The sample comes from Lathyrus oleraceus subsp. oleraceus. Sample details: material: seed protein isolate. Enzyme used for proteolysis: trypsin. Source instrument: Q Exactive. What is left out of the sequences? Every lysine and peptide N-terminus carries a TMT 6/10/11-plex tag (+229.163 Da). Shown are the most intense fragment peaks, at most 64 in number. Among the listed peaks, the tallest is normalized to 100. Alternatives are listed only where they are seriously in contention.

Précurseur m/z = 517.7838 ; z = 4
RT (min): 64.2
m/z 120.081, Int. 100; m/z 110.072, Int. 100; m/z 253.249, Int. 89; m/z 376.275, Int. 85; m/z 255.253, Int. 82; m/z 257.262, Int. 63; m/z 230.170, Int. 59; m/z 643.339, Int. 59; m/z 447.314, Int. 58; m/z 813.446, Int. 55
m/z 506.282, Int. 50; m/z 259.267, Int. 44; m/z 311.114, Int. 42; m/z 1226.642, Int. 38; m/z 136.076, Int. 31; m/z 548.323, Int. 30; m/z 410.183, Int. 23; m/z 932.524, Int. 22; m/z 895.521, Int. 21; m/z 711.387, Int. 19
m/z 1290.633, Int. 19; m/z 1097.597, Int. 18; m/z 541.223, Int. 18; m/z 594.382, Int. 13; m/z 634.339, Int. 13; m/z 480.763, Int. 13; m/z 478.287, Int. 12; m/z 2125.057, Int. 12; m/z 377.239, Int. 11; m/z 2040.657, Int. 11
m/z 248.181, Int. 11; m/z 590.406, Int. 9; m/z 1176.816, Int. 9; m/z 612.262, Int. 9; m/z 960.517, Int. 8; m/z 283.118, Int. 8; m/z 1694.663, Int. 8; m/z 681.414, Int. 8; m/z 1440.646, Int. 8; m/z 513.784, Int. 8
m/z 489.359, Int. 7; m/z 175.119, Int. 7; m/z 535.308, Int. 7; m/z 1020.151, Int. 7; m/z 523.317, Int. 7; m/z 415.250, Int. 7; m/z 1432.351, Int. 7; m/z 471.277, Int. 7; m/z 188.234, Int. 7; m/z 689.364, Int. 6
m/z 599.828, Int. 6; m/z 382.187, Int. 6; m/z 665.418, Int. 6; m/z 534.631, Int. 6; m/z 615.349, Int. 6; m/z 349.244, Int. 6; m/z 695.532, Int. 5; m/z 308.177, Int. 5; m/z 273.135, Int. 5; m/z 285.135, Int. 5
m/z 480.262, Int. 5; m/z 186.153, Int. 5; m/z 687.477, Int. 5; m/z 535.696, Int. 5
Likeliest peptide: FEHLGFLFHYGDK, 99%
Mods: only the fixed ones | Calculated mass: 2067.0984 Da | Intensity explained: 47% | Species: Pisum sativum
What each peak is:
m/z 120.081, Int. 100 <immonium F>; m/z 110.072, Int. 100 <immonium H>; m/z 253.249, Int. 89 <?>; m/z 376.275, Int. 85 <y1>; m/z 255.253, Int. 82 <?>; m/z 257.262, Int. 63 <?>; m/z 230.170, Int. 59 <cleaved tag>; m/z 643.339, Int. 59 <b3>; m/z 447.314, Int. 58 <?>; m/z 813.446, Int. 55 <b5>
m/z 506.282, Int. 50 <b2>; m/z 259.267, Int. 44 <?>; m/z 311.114, Int. 42 <?>; m/z 1226.642, Int. 38 <?>; m/z 136.076, Int. 31 <immonium Y>; m/z 548.323, Int. 30 <y3>; m/z 410.183, Int. 23 <?>; m/z 932.524, Int. 22 <a6>; m/z 895.521, Int. 21 <?>; m/z 711.387, Int. 19 <y4>
m/z 1290.633, Int. 19 <?>; m/z 1097.597, Int. 18 <?>; m/z 541.223, Int. 18 <?>; m/z 594.382, Int. 13 <?>; m/z 634.339, Int. 13 <?>; m/z 480.763, Int. 13 <b6++>; m/z 478.287, Int. 12 <a2>; m/z 2125.057, Int. 12 <?>; m/z 377.239, Int. 11 <b1>; m/z 2040.657, Int. 11 <?>
m/z 248.181, Int. 11 <?>; m/z 590.406, Int. 9 <?>; m/z 1176.816, Int. 9 <?>; m/z 612.262, Int. 9 <?>; m/z 960.517, Int. 8 <b6>; m/z 283.118, Int. 8 <?>; m/z 1694.663, Int. 8 <?>; m/z 681.414, Int. 8 <?>; m/z 1440.646, Int. 8 <?>; m/z 513.784, Int. 8 <?>
m/z 489.359, Int. 7 <?>; m/z 175.119, Int. 7 <?>; m/z 535.308, Int. 7 <?>; m/z 1020.151, Int. 7 <?>; m/z 523.317, Int. 7 <?>; m/z 415.250, Int. 7 <?>; m/z 1432.351, Int. 7 <?>; m/z 471.277, Int. 7 <?>; m/z 188.234, Int. 7 <?>; m/z 689.364, Int. 6 <?>
m/z 599.828, Int. 6 <?>; m/z 382.187, Int. 6 <?>; m/z 665.418, Int. 6 <?>; m/z 534.631, Int. 6 <?>; m/z 615.349, Int. 6 <a3>; m/z 349.244, Int. 6 <a1>; m/z 695.532, Int. 5 <?>; m/z 308.177, Int. 5 <?>; m/z 273.135, Int. 5 <?>; m/z 285.135, Int. 5 <int(FH)>
m/z 480.262, Int. 5 <?>; m/z 186.153, Int. 5 <?>; m/z 687.477, Int. 5 <?>; m/z 535.696, Int. 5 <?>